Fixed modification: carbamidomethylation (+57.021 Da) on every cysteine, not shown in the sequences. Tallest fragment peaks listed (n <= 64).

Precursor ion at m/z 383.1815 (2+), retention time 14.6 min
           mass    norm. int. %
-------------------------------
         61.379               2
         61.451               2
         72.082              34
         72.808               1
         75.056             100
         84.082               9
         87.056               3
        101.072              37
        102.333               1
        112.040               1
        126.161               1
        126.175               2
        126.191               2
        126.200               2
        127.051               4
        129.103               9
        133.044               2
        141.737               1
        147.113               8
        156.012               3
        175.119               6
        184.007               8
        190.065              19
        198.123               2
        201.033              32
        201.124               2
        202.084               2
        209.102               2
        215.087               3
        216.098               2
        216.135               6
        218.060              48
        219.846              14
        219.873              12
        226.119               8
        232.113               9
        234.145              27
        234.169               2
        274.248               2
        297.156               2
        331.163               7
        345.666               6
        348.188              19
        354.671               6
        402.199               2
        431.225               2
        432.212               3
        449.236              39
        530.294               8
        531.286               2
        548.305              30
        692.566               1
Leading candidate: GCVTNSK (very high, 99%)
Mods: only the fixed ones
Mass error: -0.3 ppm
Taxon: Drosophila melanogaster
Residues whose order the peaks leave open: none
Peak labels: 147.113 -> y1 | 234.145 -> y2 | 348.188 -> y3 | 449.236 -> y4 | 548.305 -> y5 | 354.671 -> y6++ | 218.060 -> b2 | 129.103 -> y1-H2O | 216.135 -> y2-H2O | 331.163 -> y3-NH3 | 431.225 -> y4-H2O | 432.212 -> y4-NH3 | 530.294 -> y5-H2O | 345.666 -> y6-H2O++ | 190.065 -> a2 | 201.124 -> internal-VT | 202.084 -> internal-NS | 216.098 -> internal-TN | 402.199 -> internal-VTNS | 72.082 -> imm. V | 84.082 -> imm. K-NH3 | 87.056 -> imm. N | 133.044 -> imm. C(cam)

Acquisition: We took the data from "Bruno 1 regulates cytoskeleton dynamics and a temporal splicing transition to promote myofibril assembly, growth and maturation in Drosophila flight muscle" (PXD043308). Taxon: Drosophila melanogaster. Sample conditions: material: flight muscle. Peptides were produced with trypsin as the protease. Run on Q Exactive HF, fragmented with HCD.